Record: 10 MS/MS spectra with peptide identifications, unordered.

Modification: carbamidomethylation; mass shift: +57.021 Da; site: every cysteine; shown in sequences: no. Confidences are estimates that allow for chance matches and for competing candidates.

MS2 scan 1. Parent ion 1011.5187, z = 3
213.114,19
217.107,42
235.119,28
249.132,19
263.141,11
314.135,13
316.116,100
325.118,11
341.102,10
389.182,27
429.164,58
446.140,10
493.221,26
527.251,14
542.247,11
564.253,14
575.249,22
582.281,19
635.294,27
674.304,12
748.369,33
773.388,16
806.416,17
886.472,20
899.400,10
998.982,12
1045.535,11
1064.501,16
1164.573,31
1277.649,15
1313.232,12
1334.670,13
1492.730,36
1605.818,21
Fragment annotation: 316.116 -> int AED, 429.164 -> b4, 1492.730 -> y15, 748.369 -> y7, 1164.573 -> y11, 635.294 -> y6, 493.221 -> y4, 575.249 -> int PSQFD, 1605.818 -> y16, 1277.649 -> y12, 564.253 -> y5, 1334.670 -> y13, 314.135 -> b3, 542.247 -> b5
Possible sequences:
1) (+42.01)-AAEDLPSQFDVVILGTGLTESVIAAACSR (0.90)
Chemical formula: C131H214N34O46S | Calculated mass: 3031.5172 Da | Mass error: +5.6 ppm | Explained intensity: 55% | Bond coverage: 12 of 28 | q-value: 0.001 | Source protein: Rab proteins geranylgeranyltransferase component A 1 isoform X1 (chm, A0AC58I8B9) | Position in protein: 2-30 | Species: Danio rerio | Precursor neutral mass: 3031.534 Da

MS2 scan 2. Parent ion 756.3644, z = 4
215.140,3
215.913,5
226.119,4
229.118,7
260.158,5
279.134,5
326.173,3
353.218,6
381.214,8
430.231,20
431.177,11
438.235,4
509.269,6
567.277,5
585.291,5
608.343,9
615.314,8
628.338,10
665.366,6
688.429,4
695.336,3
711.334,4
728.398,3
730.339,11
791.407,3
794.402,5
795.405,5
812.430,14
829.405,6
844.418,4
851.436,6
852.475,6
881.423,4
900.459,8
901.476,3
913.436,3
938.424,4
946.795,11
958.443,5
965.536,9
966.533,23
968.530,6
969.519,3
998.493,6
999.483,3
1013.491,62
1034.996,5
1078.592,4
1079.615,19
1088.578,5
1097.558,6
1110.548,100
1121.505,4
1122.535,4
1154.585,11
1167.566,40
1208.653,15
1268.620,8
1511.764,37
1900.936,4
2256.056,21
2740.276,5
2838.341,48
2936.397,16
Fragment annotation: 2838.341 -> y22, 2256.056 -> y17, 946.795 -> y22+++, 381.214 -> b4, 829.405 -> y6, 353.218 -> a4, 958.443 -> y7, 1122.535 -> b10, 1900.936 -> y14, 881.423 -> y20+++, 1121.505 -> y8
Possible sequences:
1) SPPVEEKPEELREPFHYEFSYWAR (0.90)
Chemical formula: C141H196N34O41 | Calculated mass: 3021.4297 Da | Mass error: -0.4 ppm | Explained intensity: 17% | Bond coverage: 7 of 23 | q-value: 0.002 | Source protein: BOS complex subunit NOMO1 (nomo, X1WEJ6) | Position in protein: 721-744 | Species: Danio rerio | Precursor neutral mass: 3021.428 Da

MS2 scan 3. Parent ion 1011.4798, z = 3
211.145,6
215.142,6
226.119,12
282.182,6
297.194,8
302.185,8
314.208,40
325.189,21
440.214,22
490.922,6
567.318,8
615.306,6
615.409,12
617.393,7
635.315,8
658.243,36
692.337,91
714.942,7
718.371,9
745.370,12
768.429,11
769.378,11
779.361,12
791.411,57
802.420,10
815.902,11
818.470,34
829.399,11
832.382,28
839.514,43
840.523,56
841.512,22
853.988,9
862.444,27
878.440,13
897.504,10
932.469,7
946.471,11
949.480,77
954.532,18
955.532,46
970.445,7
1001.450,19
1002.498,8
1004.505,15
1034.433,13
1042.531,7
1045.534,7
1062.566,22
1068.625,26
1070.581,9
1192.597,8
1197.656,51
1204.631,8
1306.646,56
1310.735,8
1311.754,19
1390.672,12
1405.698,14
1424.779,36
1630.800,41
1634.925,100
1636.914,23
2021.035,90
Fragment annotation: 692.337 -> y6, 949.480 -> y9, 791.411 -> y7, 1306.646 -> y12, 1630.800 -> y16, 658.243 -> b6, 862.444 -> y8, 440.214 -> int PGAVD, 1062.566 -> y10, 325.189 -> int PGAV, 1001.450 -> b9, 1405.698 -> y13, 226.119 -> int PGA, 815.902 -> y16++, 635.315 -> y5, 932.469 -> y9-NH3, 1045.534 -> y10-NH3
Possible sequences:
1) DQNDNAPVFGVMNPGAVDELSAVGTEVMR (0.90)
Chemical formula: C127H202N36O46S2 | Calculated mass: 3031.4015 Da | Mass error: +5.3 ppm | Explained intensity: 36% | Bond coverage: 11 of 28 | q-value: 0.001 | Source protein: Desmoglein-2.1 (dsg2.1, H2EQR6) | Position in protein: 140-168 | Species: Danio rerio | Precursor neutral mass: 3031.418 Da

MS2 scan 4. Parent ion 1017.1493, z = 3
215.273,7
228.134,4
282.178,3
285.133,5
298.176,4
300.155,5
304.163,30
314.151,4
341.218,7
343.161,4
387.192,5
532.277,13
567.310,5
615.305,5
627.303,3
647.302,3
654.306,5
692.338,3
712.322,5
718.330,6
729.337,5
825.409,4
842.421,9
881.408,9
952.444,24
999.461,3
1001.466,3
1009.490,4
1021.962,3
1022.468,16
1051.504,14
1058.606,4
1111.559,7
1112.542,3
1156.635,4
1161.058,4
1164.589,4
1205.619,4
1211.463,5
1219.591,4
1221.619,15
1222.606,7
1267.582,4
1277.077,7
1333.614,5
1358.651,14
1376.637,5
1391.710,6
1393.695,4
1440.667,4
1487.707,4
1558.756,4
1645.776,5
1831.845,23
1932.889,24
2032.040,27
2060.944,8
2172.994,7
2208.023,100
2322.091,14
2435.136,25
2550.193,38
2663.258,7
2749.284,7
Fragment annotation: 2208.023 -> y20, 2550.193 -> y23, 304.163 -> y2, 2435.136 -> y22, 1932.889 -> y18, 952.444 -> y8, 1831.845 -> y17, 1022.468 -> y19-NH3++, 1221.619 -> y11, 1358.651 -> y12, 1051.504 -> y9, 532.277 -> y4, 842.421 -> b8, 881.408 -> y7, 2060.944 -> y19, 341.218 -> int GLVA, 2663.258 -> y24, 718.330 -> y6, 729.337 -> b7, 387.192 -> b4, 615.305 -> b6, 712.322 -> b7-NH3, 300.155 -> b3, 1645.776 -> y15, 343.161 -> int LDN, 1558.756 -> y14, 1161.058 -> y21++, 1487.707 -> y13, 228.134 -> int NI, 1164.589 -> y10, 825.409 -> b8-NH3, 647.302 -> y5, 1021.962 -> y19-H2O++
Possible sequences:
1) VAESLDNIFQTGESAEHGLVAYADLDER (0.99)
Chemical formula: C131H201N35O49 | Calculated mass: 3048.4312 Da | Mass error: -1.7 ppm | Explained intensity: 71% | Bond coverage: 22 of 27 | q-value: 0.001 | Source protein: Heterogeneous nuclear ribonucleoprotein R (hnrnpr, Q7SZC9) | Position in protein: 41-68 | Species: Danio rerio | Precursor neutral mass: 3048.426 Da

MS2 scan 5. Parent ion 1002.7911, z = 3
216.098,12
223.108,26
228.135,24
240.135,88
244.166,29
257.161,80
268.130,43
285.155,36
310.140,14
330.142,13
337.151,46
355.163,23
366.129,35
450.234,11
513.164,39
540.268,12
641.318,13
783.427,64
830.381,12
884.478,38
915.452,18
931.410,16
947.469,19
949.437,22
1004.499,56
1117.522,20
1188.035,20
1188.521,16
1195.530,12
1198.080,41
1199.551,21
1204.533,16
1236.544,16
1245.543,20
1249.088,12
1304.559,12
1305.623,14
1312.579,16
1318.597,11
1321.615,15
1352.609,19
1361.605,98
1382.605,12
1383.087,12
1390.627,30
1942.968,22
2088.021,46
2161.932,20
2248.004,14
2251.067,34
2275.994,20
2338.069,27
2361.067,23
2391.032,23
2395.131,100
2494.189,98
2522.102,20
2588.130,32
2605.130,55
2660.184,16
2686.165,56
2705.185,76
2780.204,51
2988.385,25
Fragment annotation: 2395.131 -> y21, 2494.189 -> y22, 783.427 -> y7, 2088.021 -> y18, 1198.080 -> y21++, 513.164 -> b4, 884.478 -> y8, 366.129 -> b3, 2251.067 -> y19, 244.166 -> y2, 1117.522 -> y19-NH3++, 540.268 -> int PLEEA
Possible sequences:
1) SDYM(+15.99)VGSYGPRPDEYEFLTPLEEAPK (0.90)
Chemical formula: C135H196N30O46S | Calculated mass: 3005.3641 Da | Mass error: -4.2 ppm | Explained intensity: 28% | Bond coverage: 8 of 25 | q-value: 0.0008 | Source protein: Rho GDP-dissociation inhibitor 1 (arhgdia, Q802W6) | Position in protein: 141-166 | Species: Danio rerio | Precursor neutral mass: 3005.351 Da

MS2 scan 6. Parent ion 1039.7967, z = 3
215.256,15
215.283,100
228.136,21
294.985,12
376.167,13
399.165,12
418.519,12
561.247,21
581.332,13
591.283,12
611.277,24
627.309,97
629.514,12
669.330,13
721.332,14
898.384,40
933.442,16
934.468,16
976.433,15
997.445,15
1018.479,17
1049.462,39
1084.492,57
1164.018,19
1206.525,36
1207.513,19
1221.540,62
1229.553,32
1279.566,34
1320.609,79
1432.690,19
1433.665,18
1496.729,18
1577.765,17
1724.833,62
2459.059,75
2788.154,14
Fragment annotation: 1320.609 -> y12, 1221.540 -> y11, 1084.492 -> y10, 898.384 -> y8, 1229.553 -> y24++, 611.277 -> y11++, 561.247 -> b5, 1207.513 -> b11-H2O, 1164.018 -> y23++, 997.445 -> y9, 721.332 -> y7-NH3, 376.167 -> b3, 591.283 -> y6
Possible sequences:
1) MPFGQVMTEFGGAGSGGWVHSVCFSASGNR (0.90)
Chemical formula: C135H197N39O41S3 | Calculated mass: 3116.3691 Da | Mass error: -0.3 ppm | Explained intensity: 37% | Bond coverage: 10 of 29 | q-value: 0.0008 | Source protein: Actin-related protein 2/3 complex subunit (arpc1a, Q7ZUQ0) | Position in protein: 189-218 | Species: Danio rerio | Precursor neutral mass: 3116.368 Da

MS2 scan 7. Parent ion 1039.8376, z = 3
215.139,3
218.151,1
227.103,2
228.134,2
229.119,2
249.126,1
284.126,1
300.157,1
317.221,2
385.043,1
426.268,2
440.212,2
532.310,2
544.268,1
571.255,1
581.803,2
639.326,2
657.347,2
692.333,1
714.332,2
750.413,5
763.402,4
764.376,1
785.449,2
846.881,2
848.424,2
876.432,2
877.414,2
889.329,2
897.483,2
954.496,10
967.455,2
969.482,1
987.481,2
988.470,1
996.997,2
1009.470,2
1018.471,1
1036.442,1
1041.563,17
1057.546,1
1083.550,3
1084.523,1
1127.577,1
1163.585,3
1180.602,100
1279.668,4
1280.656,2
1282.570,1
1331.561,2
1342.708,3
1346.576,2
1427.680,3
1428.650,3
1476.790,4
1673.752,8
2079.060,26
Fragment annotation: 1180.602 -> y11, 954.496 -> y9, 1673.752 -> b15-H2O, 750.413 -> y7, 1279.668 -> y12, 1163.585 -> y11-NH3, 215.139 -> b2, 1083.550 -> y10, 785.449 -> b7, 897.483 -> y8, 227.103 -> int PE, 714.332 -> b13++, 657.347 -> b6, 228.134 -> int NL, 532.310 -> y5, 1009.470 -> b18-NH3++, 229.119 -> int ID, 581.803 -> y11-H2O++, 987.481 -> y18-H2O++, 218.151 -> y2, 249.126 -> int TF, 284.126 -> int PEG
Possible sequences:
1) LTIDDVKPEDEGDYTFVPEGFAFNLSAK (0.90)
Chemical formula: C142H209N31O48 | Calculated mass: 3116.4866 Da | Mass error: +1.4 ppm | Explained intensity: 60% | Bond coverage: 12 of 27 | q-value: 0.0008 | Source protein: Myosin-binding protein C, cardiac-type (mybpc3, A0A1L1QZU5) | Position in protein: 611-638 | Species: Danio rerio | Precursor neutral mass: 3116.491 Da

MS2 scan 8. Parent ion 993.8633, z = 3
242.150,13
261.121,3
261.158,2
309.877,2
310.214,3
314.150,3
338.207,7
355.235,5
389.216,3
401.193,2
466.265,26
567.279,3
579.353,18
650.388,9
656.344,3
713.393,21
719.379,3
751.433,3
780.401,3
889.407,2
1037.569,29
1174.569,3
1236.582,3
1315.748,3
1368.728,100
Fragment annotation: 1368.728 -> y12, 1037.569 -> y9, 466.265 -> b4-NH3, 713.393 -> y6, 579.353 -> b5-NH3, 242.150 -> b2, 650.388 -> b6-NH3, 338.207 -> b3-NH3, 355.235 -> b3, 751.433 -> b7-NH3, 656.344 -> int PSFPNL, 389.216 -> y3, 261.158 -> y2
Possible sequences:
1) QLIQIATSSDDVLQVPSFPNLPNIQNK (0.90)
Chemical formula: C132H215N35O43 | Calculated mass: 2978.5713 Da | Mass error: -1.1 ppm | Explained intensity: 88% | Bond coverage: 7 of 26 | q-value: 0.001 | Source protein: Uncharacterized protein col6a3 isoform X1 (col6a3, A0AC58GGD6) | Position in protein: 12155-12181 | Species: Danio rerio | Precursor neutral mass: 2978.568 Da

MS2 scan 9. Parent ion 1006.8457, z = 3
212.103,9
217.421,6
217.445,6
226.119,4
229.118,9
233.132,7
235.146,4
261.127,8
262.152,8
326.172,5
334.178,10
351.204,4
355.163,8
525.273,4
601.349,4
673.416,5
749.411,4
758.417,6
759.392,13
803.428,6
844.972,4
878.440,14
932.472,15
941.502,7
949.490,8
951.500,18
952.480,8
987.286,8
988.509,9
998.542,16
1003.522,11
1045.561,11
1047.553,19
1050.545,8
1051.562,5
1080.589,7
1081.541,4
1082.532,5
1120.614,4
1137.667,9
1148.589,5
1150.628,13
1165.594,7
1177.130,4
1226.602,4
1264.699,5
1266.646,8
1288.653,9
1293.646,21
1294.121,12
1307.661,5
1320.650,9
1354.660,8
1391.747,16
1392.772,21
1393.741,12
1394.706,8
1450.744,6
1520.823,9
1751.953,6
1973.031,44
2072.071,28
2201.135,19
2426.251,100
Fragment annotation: 2426.251 -> y20, 1973.031 -> y16, 1293.646 -> y21++, 2201.135 -> y18, 951.500 -> y15++, 334.178 -> b3, 1050.545 -> b18++, 355.163 -> int PQE
Possible sequences:
1) LGYVCPQEVAPMLPQFIRPWCTSLR (0.90)
Chemical formula: C137H212N36O35S3 | Calculated mass: 3017.5078 Da | Mass error: +2.5 ppm | Explained intensity: 33% | Bond coverage: 7 of 24 | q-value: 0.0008 | Source protein: Transportin 2 (Importin 3, Karyopherin beta 2b) (tnpo2a, Q68EK8) | Position in protein: 777-801 | Species: Danio rerio | Precursor neutral mass: 3017.515 Da

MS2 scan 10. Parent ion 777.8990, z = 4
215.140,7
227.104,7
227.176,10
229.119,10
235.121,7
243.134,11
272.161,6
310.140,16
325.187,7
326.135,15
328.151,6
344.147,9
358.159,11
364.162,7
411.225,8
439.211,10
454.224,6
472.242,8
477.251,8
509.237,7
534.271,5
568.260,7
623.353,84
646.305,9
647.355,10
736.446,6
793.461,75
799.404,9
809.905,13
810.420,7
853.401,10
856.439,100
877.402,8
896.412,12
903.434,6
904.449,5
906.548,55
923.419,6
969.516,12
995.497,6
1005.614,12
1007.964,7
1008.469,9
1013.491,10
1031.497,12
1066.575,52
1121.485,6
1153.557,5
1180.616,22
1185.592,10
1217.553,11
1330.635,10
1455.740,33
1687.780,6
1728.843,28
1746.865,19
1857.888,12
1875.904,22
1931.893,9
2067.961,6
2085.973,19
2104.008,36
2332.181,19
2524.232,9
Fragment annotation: 623.353 -> y5, 793.461 -> y7, 906.548 -> y8, 2085.973 -> b20-H2O, 310.140 -> int PET-H2O, 1005.614 -> y9, 358.159 -> int IED, 853.401 -> b16++, 1008.469 -> b19-H2O++ isotope, 1931.893 -> b18, 472.242 -> b5, 477.251 -> int IPHE, 325.187 -> b4-H2O, 1007.964 -> b19-H2O++, 364.162 -> int EHP, 1687.780 -> b16-H2O, 272.161 -> b3, 736.446 -> y6, 995.497 -> b10-H2O, 328.151 -> int PET
Possible sequences:
1) LGTAEIEDALDEHPDVPETAVIGIPHEIK (0.90)
Chemical formula: C137H218N34O48 | Calculated mass: 3107.5663 Da | Mass error: +0.2 ppm | Explained intensity: 36% | Bond coverage: 9 of 28 | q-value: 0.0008 | Source protein: Acetyl-coenzyme A synthetase (acss1, F1QYS7) | Position in protein: 564-592 | Species: Danio rerio | Precursor neutral mass: 3107.567 Da

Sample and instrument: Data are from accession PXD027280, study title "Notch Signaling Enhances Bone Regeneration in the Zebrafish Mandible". The sample derives from Danio rerio. enzyme=trypsin. Note that the instrument was Q Exactive HF. Fragments with a clear isotope pattern were recalculated as singly charged ions.